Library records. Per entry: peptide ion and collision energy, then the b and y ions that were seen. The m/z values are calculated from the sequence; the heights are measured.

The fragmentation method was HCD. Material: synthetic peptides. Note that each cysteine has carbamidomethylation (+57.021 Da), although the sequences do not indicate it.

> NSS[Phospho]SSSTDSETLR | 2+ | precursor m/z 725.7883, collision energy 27
175.119   13 (y1)
202.082   1 (b2)
288.203   8 (y2)
369.081   5 (b3)
389.251   18 (y3)
456.113   5 (b4)
498.236   2 (y9²⁺)
518.293   10 (y4)
605.325   39 (y5)
625.251   2 (y11²⁺)
720.352   48 (y6)
821.400   62 (y7)
908.432   82 (y8)
995.464   100 (y9)
1082.496   87 (y10)

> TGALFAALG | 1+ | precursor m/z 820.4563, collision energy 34
189.123   14 (y2)
230.114   72 (b3)
343.198   63 (b4)
490.266   46 (b5)
561.303   63 (b6)
632.340   100 (b7)
745.424   26 (b8)

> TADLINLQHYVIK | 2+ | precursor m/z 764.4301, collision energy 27
147.113   25 (y1)
173.092   12 (b2)
260.197   31 (y2)
288.119   75 (b3)
359.265   12 (y3)
401.203   62 (b4)
514.287   19 (b5)
522.329   19 (y4)
564.332   12 (y9²⁺)
620.874   38 (y10²⁺)
628.330   6 (b6)
659.388   25 (y5)
678.388   50 (y11²⁺)
713.906   12 (y12²⁺)
741.414   6 (b7)
787.446   25 (y6)
900.530   25 (y7)
1006.532   12 (b9)
1014.573   100 (y8)
1127.657   44 (y9)
1169.595   12 (b10)
1240.741   6 (y10)
1268.663   25 (b11)
1355.768   12 (y11)
1381.747   19 (b12)

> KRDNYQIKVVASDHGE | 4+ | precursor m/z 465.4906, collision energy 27
148.060   29 (y1)
200.619   4 (b3²⁺)
205.082   12 (y2)
308.122   8 (y6²⁺)
339.172   8 (b5²⁺)
342.141   12 (y3)
357.656   8 (y7²⁺)
382.552   21 (b9³⁺)
400.230   8 (b3)
403.201   8 (b6²⁺)
415.575   25 (b10³⁺)
439.254   4 (b11³⁺)
457.168   8 (y4)
459.743   17 (b7²⁺)
471.238   8 (y9²⁺)
523.791   42 (b8²⁺)
527.780   12 (y10²⁺)
544.200   62 (y5)
552.294   12 (b14³⁺)
571.301   8 (b15³⁺)
573.325   46 (b9²⁺)
591.809   8 (y11²⁺)
615.237   100 (y6)
622.859   8 (b10²⁺)
677.337   4 (b5)
714.305   38 (y7)
730.362   4 (y13²⁺)
759.407   17 (b13²⁺)
805.395   4 (b6)
813.374   12 (y8)
918.479   8 (b7)

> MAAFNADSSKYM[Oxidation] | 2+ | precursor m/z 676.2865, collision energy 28
166.053   16 (y1)
203.085   67 (b2)
274.122   100 (b3)
329.117   19 (y2)
421.190   8 (b4)
457.212   13 (y3)
466.195   4 (y8²⁺)
535.233   7 (b5)
539.729   8 (y9²⁺)
544.244   16 (y4)
575.248   5 (y10²⁺)
606.270   6 (b6)
610.766   2 (y11²⁺)
631.276   29 (y5)
721.297   2 (b7)
746.303   49 (y6)
817.340   38 (y7)
895.361   1 (b9)
931.383   49 (y8)
1023.456   1 (b10)
1078.451   21 (y9)
1149.488   15 (y10)
1186.520   3 (b11)
1220.525   4 (y11)

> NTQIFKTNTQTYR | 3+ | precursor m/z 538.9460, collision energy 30
175.119   45 (y1)
216.098   43 (b2)
338.182   7 (y2)
344.156   15 (b3)
439.230   52 (y3)
442.217   13 (y7²⁺)
506.265   58 (y8²⁺)
567.289   31 (y4)
579.799   100 (y9²⁺)
636.341   84 (y10²⁺)
668.336   30 (y5)
700.370   52 (y11²⁺)
750.894   9 (y12²⁺)
782.379   26 (y6)
883.427   73 (y7)
1011.522   22 (y8)
1158.590   20 (y9)

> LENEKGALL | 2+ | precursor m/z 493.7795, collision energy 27
132.102   39 (y1)
243.134   56 (b2)
245.186   13 (y2)
357.177   4 (b3)
371.690   3 (b7²⁺)
372.716   1 (y7²⁺)
428.232   9 (b8²⁺)
437.237   2 (y8²⁺)
486.219   5 (b4)
501.340   9 (y5)
630.382   9 (y6)
671.336   3 (b6)
742.373   44 (b7)
744.425   100 (y7)
855.457   52 (b8)
873.468   34 (y8)